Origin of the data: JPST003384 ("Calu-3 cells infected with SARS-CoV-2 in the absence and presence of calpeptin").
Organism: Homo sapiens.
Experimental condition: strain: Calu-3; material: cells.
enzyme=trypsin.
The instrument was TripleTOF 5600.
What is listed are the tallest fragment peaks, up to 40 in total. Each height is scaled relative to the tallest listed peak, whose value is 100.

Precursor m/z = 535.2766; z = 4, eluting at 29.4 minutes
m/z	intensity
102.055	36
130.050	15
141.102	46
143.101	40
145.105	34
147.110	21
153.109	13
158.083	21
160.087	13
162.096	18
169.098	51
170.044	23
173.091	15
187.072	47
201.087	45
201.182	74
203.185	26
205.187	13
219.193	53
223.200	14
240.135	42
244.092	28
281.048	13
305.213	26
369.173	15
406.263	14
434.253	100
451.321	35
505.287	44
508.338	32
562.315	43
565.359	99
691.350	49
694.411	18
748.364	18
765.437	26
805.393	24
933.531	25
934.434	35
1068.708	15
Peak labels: {"y1 +K[iTRAQ8plex]": 451.321, "y2 +G": 508.338, "y3 +G": 565.359, "y4 +E": 694.411, "y5 +A": 765.437, "y7 +PA": 933.531, "b1 +[iTRAQ8plex]-E": 434.253, "b2 +A": 505.287, "b3 +G": 562.315, "b4 +E": 691.350, "b5 +G": 748.364, "b6 +G": 805.393, "b7 +E": 934.434, "a1": 406.263, "int(AP-CO)": 141.102, "int(AP)": 169.098, "int(EA-CO)": 173.091, "int(GE)": 187.072, "int(EA)": 201.087, "int(APA)": 240.135, "int(GEG)": 244.092, "int(AEAP)": 369.173, "Imm-E": 102.055, "cleaved tag": 305.213}
Sequences that fit:
  [iTRAQ8plex]-EAGEGGEAEAPAAEGGK[iTRAQ8plex] - very strong, 99%
Mods: an iTRAQ 8-plex tag on the N-terminus and an iTRAQ 8-plex tag on K17
Elemental formula: C75[13C]14H144N24[15N]2O34
Mass error: +1.1 ppm
Precursor neutral mass: 2137.077 Da
Residues whose order the peaks leave open: A8-A10, P11-A12